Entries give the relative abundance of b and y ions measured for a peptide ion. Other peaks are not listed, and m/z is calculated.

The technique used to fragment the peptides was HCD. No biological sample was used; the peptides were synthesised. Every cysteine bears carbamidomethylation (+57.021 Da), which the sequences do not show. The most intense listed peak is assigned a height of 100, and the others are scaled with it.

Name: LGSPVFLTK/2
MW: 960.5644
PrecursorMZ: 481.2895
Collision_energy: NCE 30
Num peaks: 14
147.113 16 y1
171.113 65 b2
248.160 16 y2
258.145 23 b3
352.721 71 y6²⁺
361.245 15 y3
396.237 23 y7²⁺
454.266 2 b5
508.313 46 y4
601.334 7 b6
607.381 26 y5
704.434 94 y6
791.466 37 y7
848.488 100 y8

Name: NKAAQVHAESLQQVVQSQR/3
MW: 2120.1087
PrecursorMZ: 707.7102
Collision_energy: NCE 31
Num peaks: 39
175.119 11 y1
303.178 5 y2
309.172 2 y5²⁺
314.182 14 b3
375.206 15 b7²⁺
385.219 6 b4
390.210 24 y3
410.725 11 b8²⁺
475.246 18 b9²⁺
486.765 3 y8²⁺
513.278 3 b5
518.268 51 y4
518.762 25 b10²⁺
575.304 16 b11²⁺
612.346 9 b6
617.337 100 y5
639.333 35 b12²⁺
703.363 33 b13²⁺
716.405 68 y6
749.405 7 b7
752.897 16 b14²⁺
755.392 15 y13²⁺
802.431 3 b15²⁺
804.926 4 y14²⁺
820.442 6 b8
844.464 76 y7
904.474 23 y16²⁺
939.993 14 y17²⁺
949.485 11 b9
972.522 39 y8
1004.040 5 y18²⁺
1036.517 10 b10
1085.606 7 y9
1149.601 15 b11
1172.638 10 y10
1277.660 10 b12
1301.681 7 y11
1372.718 6 y12
1405.718 2 b13

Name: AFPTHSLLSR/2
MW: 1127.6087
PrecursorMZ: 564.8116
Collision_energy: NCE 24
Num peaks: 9
219.113 5 b2
356.709 4 y6²⁺
407.233 1 y7²⁺
455.759 100 y8²⁺
529.293 5 y9²⁺
575.351 4 y5
712.410 4 y6
813.458 3 y7
910.510 16 y8

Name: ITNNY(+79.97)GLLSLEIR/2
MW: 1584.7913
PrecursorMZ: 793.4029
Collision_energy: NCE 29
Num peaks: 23
175.119 14 y1
215.139 12 b2
288.203 26 y2
329.182 3 b3
417.246 28 y3
443.225 7 b4
530.330 24 y4
617.362 100 y5
629.316 11 y10²⁺
686.255 8 b5
730.446 67 y6
736.861 26 y12²⁺
743.276 6 b6
843.530 14 y7
856.360 8 b7
900.551 85 y8
969.444 5 b8
1056.476 2 b9
1143.581 32 y9
1257.624 30 y10
1298.603 2 b11
1371.667 17 y11
1472.714 3 y12

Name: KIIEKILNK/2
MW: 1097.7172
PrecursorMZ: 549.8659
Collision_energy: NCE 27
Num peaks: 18
147.113 12 y1
242.186 18 b2
261.156 18 y2
355.270 11 b3
374.240 12 y3
429.276 10 y7²⁺
476.813 3 b8²⁺
484.313 12 b4
485.818 38 y8²⁺
487.324 11 y4
612.408 6 b5
615.419 14 y5
725.492 9 b6
744.461 26 y6
838.576 13 b7
857.545 100 y7
952.619 11 b8
970.630 44 y8

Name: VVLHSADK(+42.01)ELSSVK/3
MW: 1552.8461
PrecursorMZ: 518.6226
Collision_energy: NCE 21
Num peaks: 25
147.113 4 y1
199.144 15 b2
246.181 1 y2
267.168 2 y5²⁺
333.213 4 y3
361.695 2 b7²⁺
416.742 9 y7²⁺
420.245 19 y4
446.748 15 b8²⁺
474.256 3 y8²⁺
511.269 23 b9²⁺
533.329 27 y5
553.290 1 y10²⁺
567.811 6 b10²⁺
607.356 2 b6
611.327 3 b11²⁺
621.820 5 y11²⁺
662.372 22 y6
678.362 100 y12²⁺
722.383 6 b7
727.896 31 y13²⁺
832.477 2 y7
892.489 5 b8
1021.531 8 b9
1105.573 3 y10

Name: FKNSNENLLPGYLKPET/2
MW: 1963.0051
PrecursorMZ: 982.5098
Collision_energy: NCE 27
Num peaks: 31
249.108 4 y2
276.171 15 b2
346.161 93 y3
390.214 7 b3
474.256 29 y4
477.246 4 b4
587.340 7 y5
591.289 4 b5
689.344 2 b12²⁺
720.331 7 b6
807.425 5 y7
809.933 4 b14²⁺
834.374 5 b7
858.459 4 b15²⁺
904.477 100 y8
908.976 4 y16²⁺
922.981 7 b16²⁺
947.458 16 b8
1017.562 16 y9
1060.542 71 b9
1130.646 4 y10
1157.595 2 b10
1214.616 2 b11
1244.688 5 y11
1373.731 4 y12
1377.680 9 b12
1487.774 4 y13
1490.764 15 b13
1574.806 4 y14
1618.859 20 b14
1688.849 7 y15